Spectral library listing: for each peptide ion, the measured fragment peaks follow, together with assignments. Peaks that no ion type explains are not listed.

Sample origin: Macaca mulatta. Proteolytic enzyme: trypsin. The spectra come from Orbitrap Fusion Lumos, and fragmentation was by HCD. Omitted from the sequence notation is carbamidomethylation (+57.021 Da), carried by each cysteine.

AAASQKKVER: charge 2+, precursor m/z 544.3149
115.086 27 a2
143.081 47 b2
175.119 51 y1
214.118 24 b3
403.229 21 y3
437.757 54 y7++
464.769 15 y8-NH3++
473.278 100 y8++
508.797 70 y9++
531.326 60 y4
535.311 30 precursor-H2O++
535.805 48 precursor-NH3++
659.424 58 y5
787.471 35 y6
874.511 52 y7
913.516 20 b9
945.551 29 y8
Assignment confidence: 99%